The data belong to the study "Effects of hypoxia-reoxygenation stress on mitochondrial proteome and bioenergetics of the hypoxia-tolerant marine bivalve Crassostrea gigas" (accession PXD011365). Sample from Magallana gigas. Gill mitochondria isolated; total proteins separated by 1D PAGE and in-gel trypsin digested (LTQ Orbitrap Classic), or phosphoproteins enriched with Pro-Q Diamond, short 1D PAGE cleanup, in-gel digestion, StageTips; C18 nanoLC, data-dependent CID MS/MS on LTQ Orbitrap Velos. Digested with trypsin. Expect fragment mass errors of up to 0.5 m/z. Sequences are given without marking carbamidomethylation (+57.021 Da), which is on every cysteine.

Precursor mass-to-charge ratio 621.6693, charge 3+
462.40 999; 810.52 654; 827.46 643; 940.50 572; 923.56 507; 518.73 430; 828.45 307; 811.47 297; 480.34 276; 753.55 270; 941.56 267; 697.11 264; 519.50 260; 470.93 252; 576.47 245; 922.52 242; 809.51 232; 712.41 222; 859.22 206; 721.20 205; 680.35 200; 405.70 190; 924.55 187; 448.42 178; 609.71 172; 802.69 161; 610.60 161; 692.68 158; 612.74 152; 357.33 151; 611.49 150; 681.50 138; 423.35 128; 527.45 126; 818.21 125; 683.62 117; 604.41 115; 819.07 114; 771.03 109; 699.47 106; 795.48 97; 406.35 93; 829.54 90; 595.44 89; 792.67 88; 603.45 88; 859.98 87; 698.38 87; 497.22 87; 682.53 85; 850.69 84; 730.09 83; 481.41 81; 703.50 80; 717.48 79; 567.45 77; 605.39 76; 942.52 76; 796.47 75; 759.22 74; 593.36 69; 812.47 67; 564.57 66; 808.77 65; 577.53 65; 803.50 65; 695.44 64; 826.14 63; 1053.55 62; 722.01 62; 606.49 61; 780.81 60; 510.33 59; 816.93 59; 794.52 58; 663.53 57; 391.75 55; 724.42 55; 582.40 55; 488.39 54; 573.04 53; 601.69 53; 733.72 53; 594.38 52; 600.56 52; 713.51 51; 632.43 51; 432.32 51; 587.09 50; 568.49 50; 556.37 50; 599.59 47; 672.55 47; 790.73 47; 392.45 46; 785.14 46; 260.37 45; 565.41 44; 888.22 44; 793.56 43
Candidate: DLKPENLLLDTMGYLK
Estimated probability: 99%
Mods: none; Chemical formula: C84H139N19O26S; Precursor error: +0.1 ppm; Explained intensity: 56%; Bonds covered: 10 of 15; Protein: cAMP-dependent protein kinase (A0A8W8JS02); Location: 188-203; Organism: Magallana gigas; Measured neutral mass: 1861.986 Da; Order taken from the database: D1-L2, P4-L7, T11-M12
Marked peaks: 260.37 [y2], 357.33 [b3], 423.35 [y3], 462.40 [b8^2], 470.93 [y8^2], 480.34 [y4], 481.41 [y4 M+1], 518.73 [b9^2], 527.45 [y9^2], 576.47 [b10^2], 593.36 [y5-18], 680.35 [b6-17], 692.68 [b12^2], 712.41 [y6], 713.51 [y6 M+1], 721.20 [b13^2], 802.69 [b14^2], 810.52 [b7], 811.47 [b7 M+1], 818.21 [y14^2], 827.46 [y7], 828.45 [y7 M+1], 859.22 [b15^2], 922.52 [y8-18], 923.56 [b8], 924.55 [b8 M+1], 940.50 [y8], 941.56 [y8 M+1], 1053.55 [y9]